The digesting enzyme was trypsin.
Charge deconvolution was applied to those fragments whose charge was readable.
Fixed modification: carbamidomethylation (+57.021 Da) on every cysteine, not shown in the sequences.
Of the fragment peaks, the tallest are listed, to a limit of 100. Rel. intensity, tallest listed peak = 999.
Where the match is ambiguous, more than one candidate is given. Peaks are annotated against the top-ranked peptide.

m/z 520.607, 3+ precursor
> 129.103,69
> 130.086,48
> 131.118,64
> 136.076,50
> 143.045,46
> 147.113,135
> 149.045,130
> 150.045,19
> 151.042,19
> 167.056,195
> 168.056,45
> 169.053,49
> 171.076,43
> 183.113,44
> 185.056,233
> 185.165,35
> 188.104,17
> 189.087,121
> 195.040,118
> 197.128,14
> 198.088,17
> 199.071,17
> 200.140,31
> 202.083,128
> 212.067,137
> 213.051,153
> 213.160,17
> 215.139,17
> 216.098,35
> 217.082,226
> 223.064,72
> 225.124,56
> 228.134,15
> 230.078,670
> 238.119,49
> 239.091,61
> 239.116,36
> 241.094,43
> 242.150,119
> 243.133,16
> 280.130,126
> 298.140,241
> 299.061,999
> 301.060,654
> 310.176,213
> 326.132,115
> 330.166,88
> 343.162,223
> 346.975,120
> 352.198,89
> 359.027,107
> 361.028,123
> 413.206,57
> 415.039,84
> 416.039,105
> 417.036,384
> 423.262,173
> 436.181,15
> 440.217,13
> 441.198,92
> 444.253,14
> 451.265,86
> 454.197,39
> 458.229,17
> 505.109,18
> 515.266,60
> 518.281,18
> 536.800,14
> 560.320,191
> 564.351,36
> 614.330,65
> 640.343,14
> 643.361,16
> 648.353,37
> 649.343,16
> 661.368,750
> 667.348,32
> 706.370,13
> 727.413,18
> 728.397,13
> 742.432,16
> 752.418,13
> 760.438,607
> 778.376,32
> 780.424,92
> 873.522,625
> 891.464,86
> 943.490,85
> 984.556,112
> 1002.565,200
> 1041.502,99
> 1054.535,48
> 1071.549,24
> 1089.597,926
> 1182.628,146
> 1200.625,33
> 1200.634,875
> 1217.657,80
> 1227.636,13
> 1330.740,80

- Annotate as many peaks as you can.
  147.113: y1 +K | 310.176: y2 +Y | 423.262: y3 +L | 560.320: y4 +H | 661.368: y5 +T | 760.438: y6 +V | 873.522: y7 +L | 1002.565: y8 +E | 1089.597: y9 +S | 1217.657: y10 +Q | 1330.740: y11 +L | 444.253: y11³⁺ | 230.078: b2 +DN | 343.162: b3 +L | 129.103: y1-H2O | 130.086: y1-NH3 | 643.361: y5-H2O | 742.432: y6-H2O | 984.556: y8-H2O | 1200.625: y10-NH3 | 212.067: b2-H2O | 213.051: b2-NH3 | 326.132: b3-NH3 | 454.197: b4-NH3 | 202.083: a2 | 185.165: internal LV-CO | 188.104: internal QS-CO | 189.087: internal SE-CO | 198.088: internal QS-H2O | 199.071: internal SE-H2O | 200.140: internal NL-CO | 213.160: internal LV | 215.139: internal EL-CO | 216.098: internal QS | 217.082: internal SE | 225.124: internal EL-H2O | 228.134: internal NL | 239.116: internal TH | 242.150: internal LQ | 243.133: internal EL | 330.166: internal SEL | 352.198: internal THL | 451.265: internal LVTH | 458.229: internal LQSE | 515.266: internal THLY | 136.076: Y immonium

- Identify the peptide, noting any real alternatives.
  DNLQSELVTHLYK - 99%